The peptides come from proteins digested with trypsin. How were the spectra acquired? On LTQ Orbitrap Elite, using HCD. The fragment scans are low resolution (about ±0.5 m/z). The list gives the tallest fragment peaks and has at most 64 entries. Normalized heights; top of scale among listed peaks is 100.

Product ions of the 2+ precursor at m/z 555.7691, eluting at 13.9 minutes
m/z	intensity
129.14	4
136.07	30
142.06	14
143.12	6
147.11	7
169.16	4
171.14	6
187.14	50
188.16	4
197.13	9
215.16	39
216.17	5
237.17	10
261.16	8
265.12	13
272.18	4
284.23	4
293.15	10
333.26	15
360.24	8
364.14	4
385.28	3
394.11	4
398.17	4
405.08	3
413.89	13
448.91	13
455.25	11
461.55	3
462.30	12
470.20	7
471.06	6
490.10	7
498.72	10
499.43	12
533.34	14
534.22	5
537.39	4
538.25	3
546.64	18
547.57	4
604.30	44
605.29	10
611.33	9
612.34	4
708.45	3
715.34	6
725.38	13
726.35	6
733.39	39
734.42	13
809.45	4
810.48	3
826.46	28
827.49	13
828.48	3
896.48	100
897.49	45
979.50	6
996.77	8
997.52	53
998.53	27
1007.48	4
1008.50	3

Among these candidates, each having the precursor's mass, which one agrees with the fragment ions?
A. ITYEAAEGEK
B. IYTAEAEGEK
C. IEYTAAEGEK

A

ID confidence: 99%
Annotated peaks:
m/z 147.11: y_1
m/z 333.26: y_3
m/z 462.30: y_4
m/z 533.34: y_5
m/z 604.30: y_6
m/z 733.39: y_7
m/z 896.48: y_8
m/z 448.91: y_8++
m/z 997.52: y_9
m/z 499.43: y_9++
m/z 215.16: b_2
m/z 129.14: y_1-H2O
m/z 715.34: y_7-H2O
m/z 979.50: y_9-H2O
m/z 197.13: b_2-H2O
m/z 360.24: b_3-H2O
m/z 187.14: a_2
m/z 546.64: precursor-H2O++
m/z 136.07: immonium Y
m/z 534.22: y_5 M+1
m/z 605.29: y_6 M+1
m/z 734.42: y_7 M+1
m/z 897.49: y_8 M+1
m/z 998.53: y_9 M+1